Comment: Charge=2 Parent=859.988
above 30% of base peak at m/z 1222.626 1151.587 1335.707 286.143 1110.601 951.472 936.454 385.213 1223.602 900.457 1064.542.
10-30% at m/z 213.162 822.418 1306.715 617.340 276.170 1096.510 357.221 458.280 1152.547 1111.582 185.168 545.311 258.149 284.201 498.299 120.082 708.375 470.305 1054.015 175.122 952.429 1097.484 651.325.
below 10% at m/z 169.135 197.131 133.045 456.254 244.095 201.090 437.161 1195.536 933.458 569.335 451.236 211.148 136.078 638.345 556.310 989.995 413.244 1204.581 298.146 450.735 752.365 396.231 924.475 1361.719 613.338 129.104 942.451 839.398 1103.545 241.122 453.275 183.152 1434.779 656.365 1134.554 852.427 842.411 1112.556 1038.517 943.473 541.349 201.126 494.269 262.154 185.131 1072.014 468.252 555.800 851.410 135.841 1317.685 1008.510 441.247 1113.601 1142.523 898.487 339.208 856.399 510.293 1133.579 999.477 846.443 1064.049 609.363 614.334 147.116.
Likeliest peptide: VLAEPVPLPADPMELK
Reliability: 99%
Mods: none; Chemical formula: C79H131N17O23S; Calculated mass: 1717.9324 Da; Backbone bonds with an ion: 8 of 15; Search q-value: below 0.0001; Protein match: Surfeit locus protein 1 (SURF1, Q15526); Position in protein: 98-113; Species: Homo sapiens; Observed mass: 1717.961 Da
What each peak is:
y1-H2O+: 129.104
y1+: 147.116
a2+: 185.168
b2+: 213.162
b3+: 284.201
b4+: 413.244
y8++: 450.735
b5+: 510.293
y10++: 555.800
b6+: 609.363
y5+: 617.340
y8+: 900.457
y10+: 1110.601
y12+: 1306.715

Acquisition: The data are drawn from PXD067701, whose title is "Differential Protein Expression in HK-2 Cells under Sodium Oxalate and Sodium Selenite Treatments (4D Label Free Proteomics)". Species of origin: Homo sapiens. Sample conditions: strain: HK-2; material: cells; treatment: sodium oxalate. Protease: trypsin. Spectra were recorded on Q Exactive using HCD fragmentation.